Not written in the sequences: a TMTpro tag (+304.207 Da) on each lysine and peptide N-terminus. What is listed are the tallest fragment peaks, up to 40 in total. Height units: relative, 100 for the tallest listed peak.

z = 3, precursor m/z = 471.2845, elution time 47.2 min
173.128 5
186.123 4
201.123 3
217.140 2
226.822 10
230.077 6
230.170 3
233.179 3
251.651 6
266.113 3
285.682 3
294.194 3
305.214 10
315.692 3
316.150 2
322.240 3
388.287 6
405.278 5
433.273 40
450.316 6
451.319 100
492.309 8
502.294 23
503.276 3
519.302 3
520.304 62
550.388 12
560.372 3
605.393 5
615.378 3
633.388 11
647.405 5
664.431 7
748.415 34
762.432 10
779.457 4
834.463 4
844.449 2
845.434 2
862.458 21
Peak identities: y1 451.319, y2 550.388, y3 664.431, y4 779.457, b1 433.273, b2 520.304, b3 633.388, b4 748.415, b5 862.458, y3-NH3 647.405, y4-NH3 762.432, b2-H2O 502.294, b2-NH3 503.276, b3-H2O 615.378, b5-H2O 844.449, b5-NH3 845.434, a1 405.278, a2 492.309, a3 605.393, a5 834.463, int. SL-CO 173.128, int. SL 201.123, int. DN 230.077, int. SLD 316.150, whole tag 305.214
Putative peptide: QSLDNVK (secure, 99%)
Chemical formula: C49[13C]14H108N12[15N]4O19 | Calculated monoisotopic mass: 1410.8328 Da | Mass error: -0.8 ppm | Backbone bonds with an ion: 6 of 6 | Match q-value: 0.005 | Residues whose order the peaks leave open: none

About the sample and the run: The protein sample was treated with trypsin for digestion. The instrument used was Orbitrap Fusion Lumos.